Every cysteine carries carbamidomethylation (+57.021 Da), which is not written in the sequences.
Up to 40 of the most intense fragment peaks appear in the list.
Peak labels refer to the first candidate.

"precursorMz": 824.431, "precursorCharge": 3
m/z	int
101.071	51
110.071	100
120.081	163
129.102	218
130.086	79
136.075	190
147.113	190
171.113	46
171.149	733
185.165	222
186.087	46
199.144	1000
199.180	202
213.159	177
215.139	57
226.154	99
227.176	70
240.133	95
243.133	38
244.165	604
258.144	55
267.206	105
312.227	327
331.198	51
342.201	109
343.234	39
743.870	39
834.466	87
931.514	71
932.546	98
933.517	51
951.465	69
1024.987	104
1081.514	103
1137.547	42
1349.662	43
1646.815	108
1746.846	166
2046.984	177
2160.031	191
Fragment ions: {"147.113": "y1 +K", "244.165": "y2 +P", "343.234": "y3 +V", "834.466": "y8", "1349.662": "y14", "743.870": "y15²⁺ +H", "1746.846": "y17 +PY", "2046.984": "y20 +GQD", "2160.031": "y21 +L", "199.144": "b2 +VV", "312.227": "b3 +I", "129.102": "y1-H2O", "130.086": "y1-NH3", "226.154": "y2-H2O", "171.149": "a2", "171.113": "int. LG", "185.165": "int. VI-CO", "186.087": "int. GQ", "199.180": "int. IL-CO", "213.159": "int. VI", "227.176": "int. IL", "240.133": "int. GLS-H2O", "258.144": "int. GLS", "101.071": "immonium Q", "110.071": "immonium H", "120.081": "immonium F", "136.075": "immonium Y"}
Ranking: {"VVILGQDPYHGAGQAMGLSFSVPK": "90%"}
Formula: C112H175N29O32S | Share of listed intensity explained: 84% | Backbone bonds with an ion: 10 of 23 | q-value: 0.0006

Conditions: The digestion used trypsin. Analysis was carried out on Q Exactive. Note that fragments of known charge are reported as if singly charged.